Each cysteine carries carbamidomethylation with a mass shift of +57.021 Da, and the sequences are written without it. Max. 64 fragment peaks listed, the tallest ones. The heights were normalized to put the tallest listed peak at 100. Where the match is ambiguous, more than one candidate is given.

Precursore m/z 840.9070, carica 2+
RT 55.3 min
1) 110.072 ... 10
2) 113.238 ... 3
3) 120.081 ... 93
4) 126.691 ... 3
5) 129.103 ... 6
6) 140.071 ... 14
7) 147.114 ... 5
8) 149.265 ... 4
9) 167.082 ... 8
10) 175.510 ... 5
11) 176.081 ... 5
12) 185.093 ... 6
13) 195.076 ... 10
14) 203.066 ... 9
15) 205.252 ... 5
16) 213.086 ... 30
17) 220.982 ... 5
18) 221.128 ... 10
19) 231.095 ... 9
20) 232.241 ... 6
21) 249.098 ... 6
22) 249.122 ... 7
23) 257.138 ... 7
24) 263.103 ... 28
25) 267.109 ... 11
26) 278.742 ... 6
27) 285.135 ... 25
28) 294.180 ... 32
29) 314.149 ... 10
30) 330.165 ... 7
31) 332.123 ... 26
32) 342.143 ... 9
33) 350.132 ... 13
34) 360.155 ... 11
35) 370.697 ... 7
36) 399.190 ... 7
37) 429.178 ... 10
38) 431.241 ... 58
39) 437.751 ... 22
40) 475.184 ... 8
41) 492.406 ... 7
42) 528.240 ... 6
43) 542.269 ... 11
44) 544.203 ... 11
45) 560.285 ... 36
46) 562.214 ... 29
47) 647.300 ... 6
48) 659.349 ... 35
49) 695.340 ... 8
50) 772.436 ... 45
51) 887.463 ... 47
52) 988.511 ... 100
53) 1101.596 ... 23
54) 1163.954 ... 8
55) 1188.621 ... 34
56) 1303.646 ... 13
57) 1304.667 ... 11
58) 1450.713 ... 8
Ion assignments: 110.07: immonium H, 120.08: immonium F, 129.10: y1-H2O, 147.11: y1, 203.07: int(DS), 213.09: b2-H2O, 221.13: int(TF-CO), 231.10: b2, 249.10: int(EH-H2O), 249.12: int(TF), 257.14: int(HF-CO), 263.10: int(FD), 267.11: int(EH), 285.14: int(HF), 294.18: y2, 330.17: int(LTD), 360.16: b3-H2O, 431.24: y3, 475.18: b4-H2O, 542.27: y4-H2O, 560.29: y4, 562.21: b5-H2O, 659.35: y5, 772.44: y6, 887.46: y7, 988.51: y8, 1101.60: y9, 1188.62: y10, 1303.65: y11, 1450.71: y12
Top hit: ETFDSLTDLVEHFK
Est. probability: 99%
Not ruled out: -
Formula: C76H113N17O26
Mass error: -2.9 ppm
Matched intensity: 76%
Protein: Tyrosine-protein phosphatase non-receptor type 6 (PTPN6, P29350)
Location: 182-195
Observed mass: 1679.799 Da

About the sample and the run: The sample was prepared from Homo sapiens. Peptides were fragmented with HCD.